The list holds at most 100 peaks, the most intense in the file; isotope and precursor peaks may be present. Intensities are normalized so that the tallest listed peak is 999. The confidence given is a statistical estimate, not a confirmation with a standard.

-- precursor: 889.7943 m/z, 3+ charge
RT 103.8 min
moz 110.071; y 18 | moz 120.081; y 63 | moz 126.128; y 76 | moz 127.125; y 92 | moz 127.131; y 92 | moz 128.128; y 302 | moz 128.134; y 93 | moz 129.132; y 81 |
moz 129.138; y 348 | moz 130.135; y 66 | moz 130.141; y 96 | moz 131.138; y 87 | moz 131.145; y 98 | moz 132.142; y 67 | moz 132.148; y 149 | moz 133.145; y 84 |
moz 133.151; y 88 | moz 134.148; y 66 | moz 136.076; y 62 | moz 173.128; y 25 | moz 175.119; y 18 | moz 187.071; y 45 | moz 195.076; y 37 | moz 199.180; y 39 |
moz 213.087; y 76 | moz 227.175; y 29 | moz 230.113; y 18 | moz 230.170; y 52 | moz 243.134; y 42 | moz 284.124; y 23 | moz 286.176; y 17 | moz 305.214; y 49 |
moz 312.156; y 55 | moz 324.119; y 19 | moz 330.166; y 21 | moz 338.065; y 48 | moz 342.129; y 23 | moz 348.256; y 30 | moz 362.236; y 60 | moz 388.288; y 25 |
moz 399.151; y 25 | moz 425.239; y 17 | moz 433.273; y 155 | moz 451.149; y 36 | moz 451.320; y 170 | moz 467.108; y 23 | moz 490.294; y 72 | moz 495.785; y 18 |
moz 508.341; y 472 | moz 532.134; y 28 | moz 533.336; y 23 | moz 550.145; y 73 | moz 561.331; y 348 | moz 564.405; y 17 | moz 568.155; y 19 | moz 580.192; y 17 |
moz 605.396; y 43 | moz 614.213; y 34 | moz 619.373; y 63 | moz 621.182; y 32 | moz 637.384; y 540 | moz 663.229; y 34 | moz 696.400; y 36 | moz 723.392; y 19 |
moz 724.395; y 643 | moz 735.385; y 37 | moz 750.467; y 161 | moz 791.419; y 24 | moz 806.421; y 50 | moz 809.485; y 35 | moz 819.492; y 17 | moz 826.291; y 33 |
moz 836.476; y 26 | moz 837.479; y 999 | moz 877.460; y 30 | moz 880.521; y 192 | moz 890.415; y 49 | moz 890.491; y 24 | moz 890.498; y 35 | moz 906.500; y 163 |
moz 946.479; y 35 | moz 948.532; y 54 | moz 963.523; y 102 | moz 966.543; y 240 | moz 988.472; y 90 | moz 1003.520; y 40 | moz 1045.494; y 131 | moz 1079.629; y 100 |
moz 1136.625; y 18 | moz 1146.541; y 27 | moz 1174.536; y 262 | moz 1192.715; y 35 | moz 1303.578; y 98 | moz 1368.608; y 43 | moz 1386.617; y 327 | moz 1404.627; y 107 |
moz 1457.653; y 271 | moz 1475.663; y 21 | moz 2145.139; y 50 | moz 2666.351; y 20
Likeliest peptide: [TMTpro]-GAGAYIC[Trioxidation]GEETALIESIEGK[TMTpro] [strong, 90%]
Elemental formula: C102[13C]14H189N23[15N]4O41S
Theoretical neutral mass: 2666.3606 Da
Precursor mass error: +0.2 ppm
Share of listed intensity explained: 82%
Backbone bonds with an ion: 18 of 19
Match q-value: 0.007
Protein's organism: Rattus norvegicus
Fragment assignments: 126.128 -> reporter, 127.125 -> reporter, 127.131 -> reporter, 128.128 -> reporter, 128.134 -> reporter, 129.132 -> reporter, 129.138 -> reporter, 130.135 -> reporter, 130.141 -> reporter, 131.138 -> reporter, 131.145 -> reporter, 132.142 -> reporter, 132.148 -> reporter, 133.145 -> reporter, 133.151 -> reporter, 134.148 -> reporter, 136.076 -> Imm-Y, 187.071 -> internal GE, 199.180 -> internal LI-CO, 227.175 -> internal LI, 243.134 -> internal IE, 286.176 -> internal TAL, 305.214 -> whole tag, 312.156 -> internal IES-H2O, 330.166 -> internal IES, 338.065 -> internal C[Trioxidation]GE, 362.236 -> b1, 433.273 -> b2, 451.149 -> internal IC[Trioxidation]GE, 451.320 -> y1, 467.108 -> internal C[Trioxidation]GEE, 490.294 -> b3, 508.341 -> y2, 533.336 -> a4, 561.331 -> b4, 619.373 -> y3-H2O, 637.384 -> y3, 696.400 -> a5, 724.395 -> b5, 750.467 -> y4, 809.485 -> a6, 819.492 -> y5-H2O, 837.479 -> b6, 948.532 -> y6-H2O, 966.543 -> y6, 988.472 -> b7, 1045.494 -> b8, 1079.629 -> y7, 1146.541 -> a9, 1174.536 -> b9, 1192.715 -> y8, 1303.578 -> b10, 1386.617 -> b11-H2O, 1404.627 -> b11, 1457.653 -> b12-H2O, 1475.663 -> b12

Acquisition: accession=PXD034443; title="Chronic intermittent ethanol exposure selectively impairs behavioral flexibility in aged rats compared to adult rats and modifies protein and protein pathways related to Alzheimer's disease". Source species: Rattus norvegicus. Conditions of this sample: material: hippocampus; time: young adult (8 weeks old at start); tmt mix: ethanol gavage and water gavage rats; fraction: 15. Proteolytic enzyme: trypsin. Which instrument? Q Exactive HF.